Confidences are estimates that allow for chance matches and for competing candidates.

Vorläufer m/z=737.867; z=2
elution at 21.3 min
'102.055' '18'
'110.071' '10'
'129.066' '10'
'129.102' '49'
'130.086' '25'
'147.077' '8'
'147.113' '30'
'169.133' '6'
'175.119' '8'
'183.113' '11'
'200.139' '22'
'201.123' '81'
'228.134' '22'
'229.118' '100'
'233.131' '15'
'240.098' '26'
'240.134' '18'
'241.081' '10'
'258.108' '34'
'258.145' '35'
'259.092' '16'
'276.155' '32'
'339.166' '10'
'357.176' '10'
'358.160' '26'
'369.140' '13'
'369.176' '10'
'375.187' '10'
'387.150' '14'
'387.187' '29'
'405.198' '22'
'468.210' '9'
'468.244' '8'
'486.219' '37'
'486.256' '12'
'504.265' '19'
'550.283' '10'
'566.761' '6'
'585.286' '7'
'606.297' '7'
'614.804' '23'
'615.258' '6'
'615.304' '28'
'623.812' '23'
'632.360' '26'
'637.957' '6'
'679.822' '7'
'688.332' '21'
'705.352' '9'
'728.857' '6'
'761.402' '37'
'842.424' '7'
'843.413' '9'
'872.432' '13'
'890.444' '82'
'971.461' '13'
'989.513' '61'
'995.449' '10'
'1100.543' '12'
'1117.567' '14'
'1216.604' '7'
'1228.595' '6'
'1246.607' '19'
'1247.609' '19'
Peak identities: y1 147.113; y2 276.155; y3 405.198; y4 504.265; y5 632.360; y6 761.402; y7 890.444; y8 989.513; y9 1117.567; y10 1246.607; y10++ 623.812; y11++ 688.332; b2 229.118; b3 358.160; b4 486.219; b5 585.286; b8 971.461; y1-H2O 129.102; y1-NH3 130.086; y2-H2O 258.145; y3-H2O 387.187; y4-H2O 486.256; y7-H2O 872.432; y9-NH3 1100.543; y9-H2O++ 550.283; y10-H2O 1228.595; y10-H2O++ 614.804; y11-NH3++ 679.822; b4-H2O 468.210; a2 201.123; parent-H2O++ 728.857; internal-QV-CO 200.139; internal-QV 228.134; internal-EQ-H2O 240.098; internal-EE-H2O 241.081; internal-EQ 258.108; internal-EE 259.092; internal-EQV-H2O 339.166; internal-EQV 357.176; internal-EEQ-H2O 369.140; internal-EEQ 387.150; E immonium 102.055; y10-H2O++ 13C 615.304; y10 13C 1247.609
Peptide candidates: {"VEEQVEEKVEEK": "99%"}
Modifications: none | Formula: C62H103N15O26 | Monoisotopic mass: 1473.7199 Da | Explained intensity: 86% | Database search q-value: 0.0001 | Protein: Keratin, type II cytoskeletal 8-like (LOC115583920, A0A671XHD7) | Organism: Sparus aurata | Order taken from the database: none

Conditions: Sample source (organism): Sparus aurata. The sample: material: skin mucus; treatment: hypoxia. Enzymatic digestion was performed using trypsin. Mass spectrometer used: Q Exactive.